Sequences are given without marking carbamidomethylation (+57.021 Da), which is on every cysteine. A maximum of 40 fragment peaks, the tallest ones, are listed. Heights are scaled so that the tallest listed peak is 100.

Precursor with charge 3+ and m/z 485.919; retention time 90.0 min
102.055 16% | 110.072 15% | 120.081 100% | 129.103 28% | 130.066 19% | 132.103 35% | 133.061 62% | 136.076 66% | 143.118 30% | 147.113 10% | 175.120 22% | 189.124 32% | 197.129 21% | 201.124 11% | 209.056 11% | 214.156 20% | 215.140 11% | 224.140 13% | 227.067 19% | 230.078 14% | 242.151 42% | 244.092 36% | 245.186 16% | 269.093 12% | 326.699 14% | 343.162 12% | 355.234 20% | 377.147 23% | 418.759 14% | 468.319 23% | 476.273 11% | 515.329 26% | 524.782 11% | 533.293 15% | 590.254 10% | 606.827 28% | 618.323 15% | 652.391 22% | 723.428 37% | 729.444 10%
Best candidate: DQFNDIAHQIVR
Confidence: firm
PTMs: none; Theoretical neutral mass: 1454.7266 Da; Matched intensity: 43%; Bond coverage: 8 of 11; Order taken from the database: D1-Q2, Q9-V11
Interpreted peaks:
102.055 16% [none] | 110.072 15% [H immonium] | 120.081 100% [F immonium] | 129.103 28% [none] | 130.066 19% [none] | 132.103 35% [none] | 133.061 62% [none] | 136.076 66% [none] | 143.118 30% [none] | 147.113 10% [none] | 175.120 22% [y1] | 189.124 32% [none] | 197.129 21% [none] | 201.124 11% [none] | 209.056 11% [none] | 214.156 20% [none] | 215.140 11% [none] | 224.140 13% [none] | 227.067 19% [b2-NH3] | 230.078 14% [none] | 242.151 42% [none] | 244.092 36% [b2] | 245.186 16% [none] | 269.093 12% [none] | 326.699 14% [y5^2+] | 343.162 12% [internal NDI] | 355.234 20% [none] | 377.147 23% [internal FND] | 418.759 14% [y7^2+] | 468.319 23% [none] | 476.273 11% [y8^2+] | 515.329 26% [y4] | 524.782 11% [y9-NH3^2+] | 533.293 15% [y9^2+] | 590.254 10% [none] | 606.827 28% [y10^2+] | 618.323 15% [none] | 652.391 22% [y5] | 723.428 37% [y6] | 729.444 10% [none]

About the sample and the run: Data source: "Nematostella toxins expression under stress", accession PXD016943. Origin (species): Nematostella vectensis. The study asks how abiotic stress affects venom (toxin) production in the sea anemone Nematostella vectensis from populations along a latitudinal cline. For proteomics, female polyps from a Massachusetts and a North Carolina population were exposed to a combined stress (heat, salinity, UV) or kept at control conditions, and their proteomes were compared by label-free quantification, with control and stress samples run in pairs and technical triplicates. Recorded for this sample: material: whole polyps (3 females pooled); strain: North Carolina population; treatment: control (20 °C, normal conditions). Digestion of the proteins employed trypsin. The measurements used Q Exactive as the mass spectrometer and HCD for fragmentation.